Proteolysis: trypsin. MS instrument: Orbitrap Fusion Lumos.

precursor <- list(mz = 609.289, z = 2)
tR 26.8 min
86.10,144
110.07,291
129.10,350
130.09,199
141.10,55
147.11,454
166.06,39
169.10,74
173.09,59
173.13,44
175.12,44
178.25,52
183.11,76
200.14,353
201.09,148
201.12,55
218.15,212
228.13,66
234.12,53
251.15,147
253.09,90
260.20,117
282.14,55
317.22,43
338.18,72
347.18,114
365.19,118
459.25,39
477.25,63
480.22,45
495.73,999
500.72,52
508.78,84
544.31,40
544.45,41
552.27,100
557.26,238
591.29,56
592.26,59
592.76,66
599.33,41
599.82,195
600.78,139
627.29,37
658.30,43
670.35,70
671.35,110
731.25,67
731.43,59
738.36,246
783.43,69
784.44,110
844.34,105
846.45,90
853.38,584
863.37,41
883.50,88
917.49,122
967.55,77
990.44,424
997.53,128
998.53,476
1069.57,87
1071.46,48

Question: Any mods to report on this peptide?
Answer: Yes, this peptide carries carbamidomethylation on C7.

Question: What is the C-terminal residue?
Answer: K = lysine.

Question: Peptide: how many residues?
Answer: 10 residues long.

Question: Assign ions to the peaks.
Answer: y1 +K = 147.11, y2 +L = 260.20, y3 +G = 317.22, y4 +C(cam) = 477.25, y5 +N = 591.29, y6 +F = 738.36, y7 +D = 853.38, y8 +H = 990.44, y8++ = 495.73, y9++ +L = 552.27, b2 +NL = 228.13, b3 +H = 365.19, b4 +D = 480.22, b5 +F = 627.29, b9 = 1071.46, y1-H2O = 129.10, y1-NH3 = 130.09, b3-H2O = 347.18, a2 = 200.14, precursor-NH3++ = 600.78, int(LH) = 251.15, int(HD) = 253.09, imm(L/I) = 86.10, imm(H) = 110.07

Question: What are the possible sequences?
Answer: NLHDFNC(cam)GLK - 99%

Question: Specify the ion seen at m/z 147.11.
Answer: The peak at m/z 147.11 is the ion y1, which here means the last residue (K), charge 1+.

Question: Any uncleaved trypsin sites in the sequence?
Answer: No site was missed.